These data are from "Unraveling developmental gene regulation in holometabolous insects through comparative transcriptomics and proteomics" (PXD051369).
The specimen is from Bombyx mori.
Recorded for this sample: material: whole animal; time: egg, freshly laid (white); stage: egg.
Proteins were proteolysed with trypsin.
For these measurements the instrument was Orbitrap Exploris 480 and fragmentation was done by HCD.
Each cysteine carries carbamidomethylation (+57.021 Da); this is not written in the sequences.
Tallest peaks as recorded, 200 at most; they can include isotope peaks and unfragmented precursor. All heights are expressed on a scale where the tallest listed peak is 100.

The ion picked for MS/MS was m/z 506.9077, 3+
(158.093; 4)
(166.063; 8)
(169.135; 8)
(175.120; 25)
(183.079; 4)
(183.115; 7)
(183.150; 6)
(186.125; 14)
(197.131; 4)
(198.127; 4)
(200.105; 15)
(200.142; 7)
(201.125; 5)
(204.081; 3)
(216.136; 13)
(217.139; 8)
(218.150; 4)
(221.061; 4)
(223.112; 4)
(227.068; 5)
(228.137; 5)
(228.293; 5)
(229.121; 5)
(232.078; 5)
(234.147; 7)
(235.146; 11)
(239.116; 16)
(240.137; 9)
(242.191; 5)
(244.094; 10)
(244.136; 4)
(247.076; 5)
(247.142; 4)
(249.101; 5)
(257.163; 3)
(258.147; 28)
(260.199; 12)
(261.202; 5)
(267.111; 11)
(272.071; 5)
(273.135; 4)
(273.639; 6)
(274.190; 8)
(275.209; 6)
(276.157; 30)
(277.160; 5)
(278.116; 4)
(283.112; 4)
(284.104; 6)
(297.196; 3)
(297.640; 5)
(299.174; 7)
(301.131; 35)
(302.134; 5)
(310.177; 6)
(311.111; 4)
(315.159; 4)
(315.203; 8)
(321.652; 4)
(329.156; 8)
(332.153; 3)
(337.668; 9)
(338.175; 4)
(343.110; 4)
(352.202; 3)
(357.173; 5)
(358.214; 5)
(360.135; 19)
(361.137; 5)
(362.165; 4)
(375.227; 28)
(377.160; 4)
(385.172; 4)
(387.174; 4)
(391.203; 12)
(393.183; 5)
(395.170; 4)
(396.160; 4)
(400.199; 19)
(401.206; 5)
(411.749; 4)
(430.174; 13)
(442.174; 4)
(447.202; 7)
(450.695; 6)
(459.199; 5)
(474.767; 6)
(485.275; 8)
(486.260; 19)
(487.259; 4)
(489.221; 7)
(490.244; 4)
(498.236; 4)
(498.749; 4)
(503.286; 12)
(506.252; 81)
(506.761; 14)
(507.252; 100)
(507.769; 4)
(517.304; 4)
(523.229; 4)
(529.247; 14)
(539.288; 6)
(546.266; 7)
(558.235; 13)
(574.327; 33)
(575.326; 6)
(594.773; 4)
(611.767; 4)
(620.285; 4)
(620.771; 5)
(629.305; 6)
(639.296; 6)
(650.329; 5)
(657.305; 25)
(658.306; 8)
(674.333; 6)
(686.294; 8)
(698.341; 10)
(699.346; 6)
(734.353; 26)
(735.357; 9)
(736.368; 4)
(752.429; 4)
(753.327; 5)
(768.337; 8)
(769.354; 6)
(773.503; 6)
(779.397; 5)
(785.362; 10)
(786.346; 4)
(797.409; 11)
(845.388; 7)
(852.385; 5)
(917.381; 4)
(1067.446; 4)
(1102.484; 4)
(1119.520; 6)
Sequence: VYHEQQCAQVEK
Confidence: confident
Molecular formula: C64H99N19O22S
Precursor mass error: +5.3 ppm
Explained intensity: 34%
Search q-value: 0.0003
Source protein: Nuclear pore complex protein (101743073, A0A8R2AK45)
Taxon: Bombyx mori
Residues the ladder does not order: V1-H3, E11-K12
Ions assigned: 235.146 = a2, 258.147 = y2-18, 276.157 = y2, 277.160 = y2 13C, 299.174 = internal AQV, 329.156 = b5^2, 360.135 = internal QCA, 361.137 = internal QCA 13C, 375.227 = y3, 377.160 = internal HEQ-18, 393.183 = b6^2, 395.170 = internal HEQ, 400.199 = b3, 401.206 = b3 13C, 430.174 = internal YHE, 485.275 = y4-18, 486.260 = y4-17, 487.259 = y4-17 13C, 503.286 = y4, 523.229 = internal HEQQ, 529.247 = b4, 558.235 = internal YHEQ, 574.327 = y5, 575.326 = y5 13C, 620.285 = y10-17^2, 629.305 = a5, 639.296 = b5-18, 657.305 = b5, 658.306 = b5 13C, 734.353 = y6, 735.357 = y6 13C, 768.337 = b6-17, 785.362 = b6, 845.388 = y7-17, 1102.484 = y9-17, 1119.520 = y9